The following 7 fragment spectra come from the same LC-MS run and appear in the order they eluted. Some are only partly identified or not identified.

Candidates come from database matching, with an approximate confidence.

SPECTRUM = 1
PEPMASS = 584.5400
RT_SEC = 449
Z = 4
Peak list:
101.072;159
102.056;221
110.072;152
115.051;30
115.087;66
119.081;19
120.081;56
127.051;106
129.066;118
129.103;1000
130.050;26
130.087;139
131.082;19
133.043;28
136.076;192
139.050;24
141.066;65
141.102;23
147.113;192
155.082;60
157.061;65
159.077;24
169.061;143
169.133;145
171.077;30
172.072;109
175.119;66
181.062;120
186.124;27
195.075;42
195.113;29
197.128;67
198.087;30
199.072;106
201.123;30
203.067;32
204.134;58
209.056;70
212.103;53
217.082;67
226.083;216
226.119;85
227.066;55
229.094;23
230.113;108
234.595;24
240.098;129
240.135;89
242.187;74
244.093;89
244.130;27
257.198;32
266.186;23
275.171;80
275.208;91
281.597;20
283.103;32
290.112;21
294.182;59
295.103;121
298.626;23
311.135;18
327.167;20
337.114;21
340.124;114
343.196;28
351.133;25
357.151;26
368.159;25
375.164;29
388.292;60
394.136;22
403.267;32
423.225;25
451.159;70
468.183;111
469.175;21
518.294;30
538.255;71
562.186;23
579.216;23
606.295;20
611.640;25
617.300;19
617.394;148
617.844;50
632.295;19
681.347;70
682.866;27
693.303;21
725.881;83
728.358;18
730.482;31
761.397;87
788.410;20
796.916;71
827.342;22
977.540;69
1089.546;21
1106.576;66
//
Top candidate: EGGNQQQAASEKESC(+57.02)ITQLKK picked at isotope +1
Est. probability: 90%
Explained peaks:
  129.103 y1-H2O
  102.056 a1
  226.083 b3-H2O
  147.113 y1
  101.072 immonium Q
  617.394 y5
  169.061 b2-H2O
  130.087 y1-NH3
  340.124 b4-H2O
  468.183 b5-H2O
  230.113 internal-AAS
  275.208 y2
  244.093 b3
  761.397 y13^2
  725.881 y12^2
  796.916 y14^2
  977.540 y8
  1106.576 y9
  388.292 y3
  212.103 internal-AAS-H2O
  617.844 y10^2
  257.198 y2-H2O
  730.482 y6
  133.043 immonium C(cam)
  343.196 internal-ITQ
  357.151 internal-GGNQ
  159.077 a2
  229.094 internal-GGN
  1089.546 y9-NH3
  788.410 y14-NH3^2

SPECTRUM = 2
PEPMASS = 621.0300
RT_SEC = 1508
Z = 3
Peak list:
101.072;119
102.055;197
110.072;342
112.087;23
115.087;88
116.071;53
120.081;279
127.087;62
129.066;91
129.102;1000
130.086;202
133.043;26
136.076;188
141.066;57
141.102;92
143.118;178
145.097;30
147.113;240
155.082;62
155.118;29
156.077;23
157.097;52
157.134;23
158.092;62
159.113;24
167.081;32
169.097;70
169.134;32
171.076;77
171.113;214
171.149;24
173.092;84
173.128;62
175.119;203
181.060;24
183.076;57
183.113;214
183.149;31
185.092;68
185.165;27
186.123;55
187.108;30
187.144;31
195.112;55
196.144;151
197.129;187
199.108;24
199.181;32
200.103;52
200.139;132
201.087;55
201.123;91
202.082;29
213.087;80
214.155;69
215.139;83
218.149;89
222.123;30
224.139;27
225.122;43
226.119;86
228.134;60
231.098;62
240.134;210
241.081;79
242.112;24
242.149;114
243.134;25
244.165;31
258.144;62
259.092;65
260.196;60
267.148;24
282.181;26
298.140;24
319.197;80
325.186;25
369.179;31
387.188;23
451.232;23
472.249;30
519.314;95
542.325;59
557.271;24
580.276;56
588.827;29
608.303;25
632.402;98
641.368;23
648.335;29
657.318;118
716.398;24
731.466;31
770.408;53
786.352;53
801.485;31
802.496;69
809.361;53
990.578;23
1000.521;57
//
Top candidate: EKEKEKVSTAVLSITAK
Est. probability: 90%
Mass error: +6.1 ppm
Explained peaks:
  129.102 y1-H2O
  147.113 y1
  240.134 b2-H2O
  130.086 y1-NH3
  102.055 a1
  200.139 y2-H2O
  632.402 y6
  519.314 y5
  201.123 y2-NH3
  218.149 y2
  319.197 y3
  802.496 y8
  185.092 b3-H2O^2
  258.144 b2
  731.466 y7
  369.179 b3-H2O
  387.188 b3
  990.578 y10

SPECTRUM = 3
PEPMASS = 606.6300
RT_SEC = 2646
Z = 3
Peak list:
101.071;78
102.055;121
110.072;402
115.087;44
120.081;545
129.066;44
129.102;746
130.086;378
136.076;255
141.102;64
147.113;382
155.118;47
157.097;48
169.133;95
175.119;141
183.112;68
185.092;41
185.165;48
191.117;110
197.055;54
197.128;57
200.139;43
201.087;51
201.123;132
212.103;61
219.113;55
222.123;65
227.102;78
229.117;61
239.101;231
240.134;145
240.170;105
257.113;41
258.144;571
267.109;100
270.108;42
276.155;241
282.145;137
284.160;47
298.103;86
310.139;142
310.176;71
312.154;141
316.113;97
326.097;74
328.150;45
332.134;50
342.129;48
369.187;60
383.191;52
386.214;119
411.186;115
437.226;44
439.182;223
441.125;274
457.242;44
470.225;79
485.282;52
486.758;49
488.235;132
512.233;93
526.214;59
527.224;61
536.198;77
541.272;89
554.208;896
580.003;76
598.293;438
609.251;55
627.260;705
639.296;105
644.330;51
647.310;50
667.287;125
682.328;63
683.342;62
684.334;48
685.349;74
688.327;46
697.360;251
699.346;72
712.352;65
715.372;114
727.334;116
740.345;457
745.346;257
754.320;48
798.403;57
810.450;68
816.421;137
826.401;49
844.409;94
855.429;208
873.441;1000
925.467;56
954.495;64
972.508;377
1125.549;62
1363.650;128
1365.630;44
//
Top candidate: (+42.01)-M(+15.99)LDAEDIVGTARPDEK
Est. probability: 90%
Mass error: +9.3 ppm
Explained peaks:
  873.441 y8
  129.102 y1-H2O
  258.144 y2-H2O
  147.113 y1
  130.086 y1-NH3
  972.508 y9
  697.360 y6-H2O
  276.155 y2
  855.429 y8-H2O
  816.421 y7
  488.235 y4
  102.055 immonium E
  386.214 internal-GTAR
  715.372 y6
  316.113 internal-DAE
  298.103 internal-DAE-H2O
  470.225 y4-H2O
  954.495 y9-H2O
  369.187 internal-RPD
  798.403 y7-H2O
  644.330 y5
  486.758 y9^2
  342.129 internal-PDE
  437.226 y8^2

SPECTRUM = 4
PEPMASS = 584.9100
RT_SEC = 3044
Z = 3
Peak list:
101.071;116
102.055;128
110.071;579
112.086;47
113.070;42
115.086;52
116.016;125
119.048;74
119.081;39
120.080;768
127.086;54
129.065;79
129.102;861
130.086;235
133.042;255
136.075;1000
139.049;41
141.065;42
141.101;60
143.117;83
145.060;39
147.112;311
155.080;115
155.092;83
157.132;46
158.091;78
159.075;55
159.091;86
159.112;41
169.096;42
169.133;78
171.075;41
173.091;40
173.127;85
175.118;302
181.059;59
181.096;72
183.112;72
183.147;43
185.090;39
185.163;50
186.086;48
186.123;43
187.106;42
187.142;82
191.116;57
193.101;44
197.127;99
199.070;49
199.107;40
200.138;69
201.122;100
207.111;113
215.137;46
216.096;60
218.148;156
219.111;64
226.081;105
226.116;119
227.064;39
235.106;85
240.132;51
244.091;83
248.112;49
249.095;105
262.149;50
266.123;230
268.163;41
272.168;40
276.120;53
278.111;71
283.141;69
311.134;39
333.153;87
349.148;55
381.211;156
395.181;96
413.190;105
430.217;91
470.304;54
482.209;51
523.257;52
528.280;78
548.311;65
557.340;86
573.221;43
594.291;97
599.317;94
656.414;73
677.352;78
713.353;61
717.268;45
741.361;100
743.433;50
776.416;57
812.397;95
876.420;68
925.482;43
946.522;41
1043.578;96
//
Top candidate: HQFC(+57.02)SGC(+57.02)YNAFYAK
Est. probability: 90%
Mass error: -5.9 ppm
Explained peaks:
  136.075 immonium Y
  129.102 y1-H2O
  120.080 immonium F
  110.071 immonium H
  147.112 y1
  133.042 immonium C(cam)
  130.086 y1-NH3
  266.123 b2
  218.148 y2
  381.211 y3
  101.071 immonium Q
  207.111 internal-YA-CO
  413.190 b3
  249.095 b2-NH3
  201.122 y2-NH3
  395.181 b3-H2O
  599.317 y5
  333.153 internal-NAF
  235.106 internal-YA
  528.280 y4
  158.091 internal-NA-CO
  278.111 b4-H2O^2
  200.138 y2-H2O
  876.420 y7
  219.111 internal-AF
  713.353 y6
  191.116 internal-AF-CO
  349.148 internal-YNA
  248.112 b2-H2O
  186.086 internal-NA
  717.268 b6
  573.221 b4
  145.060 internal-SG

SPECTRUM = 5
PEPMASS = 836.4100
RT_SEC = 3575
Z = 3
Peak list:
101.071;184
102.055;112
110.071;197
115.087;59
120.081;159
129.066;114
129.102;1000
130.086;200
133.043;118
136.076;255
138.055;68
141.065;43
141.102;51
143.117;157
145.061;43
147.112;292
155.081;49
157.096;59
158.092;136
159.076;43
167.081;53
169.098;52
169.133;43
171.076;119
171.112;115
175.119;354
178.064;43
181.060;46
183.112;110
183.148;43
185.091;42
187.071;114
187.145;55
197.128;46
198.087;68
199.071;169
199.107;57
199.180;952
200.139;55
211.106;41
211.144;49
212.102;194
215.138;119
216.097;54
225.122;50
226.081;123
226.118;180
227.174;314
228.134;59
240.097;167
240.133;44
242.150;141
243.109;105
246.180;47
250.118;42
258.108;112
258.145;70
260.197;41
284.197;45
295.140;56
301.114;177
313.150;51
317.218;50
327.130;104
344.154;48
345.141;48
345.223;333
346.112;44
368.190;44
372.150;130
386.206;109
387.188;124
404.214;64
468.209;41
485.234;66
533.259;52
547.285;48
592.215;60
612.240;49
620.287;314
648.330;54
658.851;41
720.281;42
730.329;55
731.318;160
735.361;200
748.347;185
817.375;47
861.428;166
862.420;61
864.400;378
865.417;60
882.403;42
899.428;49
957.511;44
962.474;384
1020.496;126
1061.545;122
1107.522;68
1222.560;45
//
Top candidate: ILGEN(+0.98)AKPNYGC(+57.02)QVTIQSEQEK
Est. probability: 35%
Next best: ILGENAKPN(+0.98)YGC(+57.02)QVTIQSEQEK 30%; ILGENAKPNYGC(+57.02)Q(+0.98)VTIQSEQEK 20%; ILGENAKPNYGC(+57.02)QVTIQSEQEK picked at isotope +1 5%
Explained peaks, taking the likeliest candidate:
  129.102 y1-H2O
  199.180 a2
  962.474 y8
  227.174 b2
  620.287 y5
  147.112 y1
  136.076 immonium Y
  130.086 y1-NH3
  748.347 y6
  101.071 immonium Q
  861.428 y7
  731.318 y6-NH3
  387.188 y3-NH3
  1061.545 y9
  133.043 immonium C(cam)
  102.055 immonium E
  386.206 y3-H2O
  327.130 internal-QSE-H2O
  258.145 y2-H2O
  1107.522 b20-H2O^2
  404.214 y3
  592.215 internal-PNYGC(+57.02)
  730.329 y6-H2O
  533.259 y4
  345.141 internal-QSE
  284.197 b3
  882.403 y15-NH3^2

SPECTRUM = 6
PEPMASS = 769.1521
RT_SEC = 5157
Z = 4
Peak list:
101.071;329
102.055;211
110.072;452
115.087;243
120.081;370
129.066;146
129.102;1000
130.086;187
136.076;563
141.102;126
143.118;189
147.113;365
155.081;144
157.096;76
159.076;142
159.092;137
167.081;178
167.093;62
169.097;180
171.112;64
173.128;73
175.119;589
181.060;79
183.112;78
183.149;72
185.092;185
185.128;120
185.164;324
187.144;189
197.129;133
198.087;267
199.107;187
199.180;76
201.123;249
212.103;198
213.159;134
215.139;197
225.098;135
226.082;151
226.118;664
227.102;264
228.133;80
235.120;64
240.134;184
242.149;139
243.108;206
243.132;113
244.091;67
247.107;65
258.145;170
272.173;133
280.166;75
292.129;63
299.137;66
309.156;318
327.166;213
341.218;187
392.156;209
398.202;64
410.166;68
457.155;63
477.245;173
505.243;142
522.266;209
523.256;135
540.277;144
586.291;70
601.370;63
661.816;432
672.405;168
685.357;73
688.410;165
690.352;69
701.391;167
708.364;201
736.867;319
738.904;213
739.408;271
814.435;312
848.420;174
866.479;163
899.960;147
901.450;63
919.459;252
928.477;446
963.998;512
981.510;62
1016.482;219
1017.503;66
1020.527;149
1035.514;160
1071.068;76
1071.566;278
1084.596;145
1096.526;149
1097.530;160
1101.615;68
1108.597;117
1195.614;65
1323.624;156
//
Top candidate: QNPSLPAPQTLAGGNPETAQPHAGTLPRPR
Est. probability: 90%
Mass error: -2.0 ppm
Explained peaks:
  175.119 y1
  963.998 y19^2
  110.072 immonium H
  928.477 y18^2
  101.071 a1
  309.156 internal-PQT-H2O
  814.435 y15^2
  919.459 y18-H2O^2
  327.166 internal-PQT
  102.055 immonium E
  522.266 b5-H2O
  243.108 b2
  708.364 b7
  701.391 y13^2
  226.082 b2-NH3
  1020.527 y20^2
  899.960 y17^2
  1084.596 y10-NH3
  540.277 b5
  242.149 internal-LAG
  225.098 b2-H2O
  523.256 b5-NH3
  272.173 y2
  1071.068 y21^2
  690.352 b7-H2O
  1101.615 y10
  410.166 b4-NH3
  1017.503 b10-NH3
  398.202 internal-APQT

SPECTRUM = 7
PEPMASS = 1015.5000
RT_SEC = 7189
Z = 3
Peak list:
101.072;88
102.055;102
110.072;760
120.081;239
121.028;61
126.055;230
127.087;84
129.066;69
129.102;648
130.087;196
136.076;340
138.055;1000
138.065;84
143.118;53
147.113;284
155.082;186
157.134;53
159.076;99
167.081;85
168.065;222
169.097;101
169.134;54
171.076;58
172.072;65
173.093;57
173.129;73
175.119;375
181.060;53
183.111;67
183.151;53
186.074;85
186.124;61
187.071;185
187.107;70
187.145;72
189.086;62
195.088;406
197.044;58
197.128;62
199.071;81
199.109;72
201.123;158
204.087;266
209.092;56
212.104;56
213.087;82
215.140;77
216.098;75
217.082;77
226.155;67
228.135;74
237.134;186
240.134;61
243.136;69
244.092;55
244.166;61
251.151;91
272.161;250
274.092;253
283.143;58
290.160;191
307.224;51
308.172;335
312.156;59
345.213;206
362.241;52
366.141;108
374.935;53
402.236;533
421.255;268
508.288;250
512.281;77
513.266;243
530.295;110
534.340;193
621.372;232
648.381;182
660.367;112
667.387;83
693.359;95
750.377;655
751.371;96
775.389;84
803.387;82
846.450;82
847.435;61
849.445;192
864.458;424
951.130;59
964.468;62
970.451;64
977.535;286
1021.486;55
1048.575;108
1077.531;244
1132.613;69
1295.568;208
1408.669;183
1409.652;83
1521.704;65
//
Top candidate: HGIILNSEIATN(+0.98)GETSDTLNNVGYQGPTK
Est. probability: 95%
Mass error: +1.6 ppm
Explained peaks:
  110.072 immonium H
  750.377 y7
  129.102 y1-H2O
  402.236 y4
  864.458 b8
  195.088 b2
  136.076 immonium Y
  308.172 b3
  977.535 b9
  147.113 y1
  421.255 b4
  1077.531 y10
  513.266 y5-NH3
  345.213 y3
  130.087 y1-NH3
  534.340 b5
  849.445 y8
  290.160 b3-H2O
  155.082 internal-GP
  187.071 internal-GE
  648.381 b6
  530.295 y5
  1048.575 b10
  102.055 immonium E
  159.076 internal-GE-CO
  693.359 y6
  101.072 immonium Q
  127.087 internal-GP-CO
  846.450 b8-H2O
  199.071 internal-SE-H2O
  217.082 internal-SE
  512.281 y5-H2O
  215.140 internal-TL
  228.135 internal-LN
  187.145 internal-TL-CO
  199.109 internal-PT
  243.136 internal-EI
  1132.613 b11-NH3
  189.086 internal-TS
  197.128 internal-TL-H2O
  847.435 b8-NH3
  171.076 internal-TS-H2O
  173.093 internal-AT

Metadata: Source species: Homo sapiens. Sample conditions: strain: HUVEC (primary human umbilical vein endothelial cells); material: endothelial cells; treatment: interleukin 1-beta; extract: cytoplasmic fraction; method: Q Exactive, data-dependent acquisition, label-free. Proteins were cut into peptides with trypsin. Note that fragmentation was by HCD.